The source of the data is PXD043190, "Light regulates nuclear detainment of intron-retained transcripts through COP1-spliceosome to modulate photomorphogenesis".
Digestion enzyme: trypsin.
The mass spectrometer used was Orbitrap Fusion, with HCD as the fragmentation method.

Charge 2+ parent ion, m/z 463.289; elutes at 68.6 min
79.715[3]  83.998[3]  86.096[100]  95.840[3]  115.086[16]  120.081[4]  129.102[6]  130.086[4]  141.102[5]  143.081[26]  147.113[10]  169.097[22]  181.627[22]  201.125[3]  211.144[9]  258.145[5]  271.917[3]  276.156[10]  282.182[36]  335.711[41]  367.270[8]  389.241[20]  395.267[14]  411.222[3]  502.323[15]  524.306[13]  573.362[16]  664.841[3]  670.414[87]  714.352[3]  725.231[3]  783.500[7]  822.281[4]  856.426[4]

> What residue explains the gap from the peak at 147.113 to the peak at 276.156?
Gap 129.043: glutamate (E), residue mass 129.043.

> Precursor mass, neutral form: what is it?
Applying (m/z − 1.00728) × 2 yields 924.563 Da.

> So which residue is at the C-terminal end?
Lysine, K.

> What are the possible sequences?
AALPAILEK
Confidence: almost certain, 99%

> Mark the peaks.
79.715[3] [?]  83.998[3] [?]  86.096[100] [imm. L/I]  95.840[3] [?]  115.086[16] [a2]  120.081[4] [?]  129.102[6] [y1-H2O]  130.086[4] [y1-NH3]  141.102[5] [internal PA-CO]  143.081[26] [b2]  147.113[10] [y1]  169.097[22] [internal PA]  181.627[22] [?]  201.125[3] [?]  211.144[9] [internal LP]  258.145[5] [y2-H2O]  271.917[3] [?]  276.156[10] [y2]  282.182[36] [internal ALP]  335.711[41] [y6++]  367.270[8] [?]  389.241[20] [y3]  395.267[14] [internal LPAI]  411.222[3] [?]  502.323[15] [y4]  524.306[13] [internal PAILE]  573.362[16] [y5]  664.841[3] [?]  670.414[87] [y6]  714.352[3] [?]  725.231[3] [?]  783.500[7] [y7]  822.281[4] [?]  856.426[4] [?]

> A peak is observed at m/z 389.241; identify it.
At m/z 389.241: y3, corresponding to the last 3 residues (LEK), charge 1+.

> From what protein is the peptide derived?
S-alkyl-thiohydroximate lyase SUR1 (SUR1, Q9SIV0), residues 322 to 330 (shared; other genes: 2).

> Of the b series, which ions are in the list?
b2.

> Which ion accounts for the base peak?
At m/z 86.096 the ion is imm. L/I, which denotes the immonium ion of leucine or isoleucine.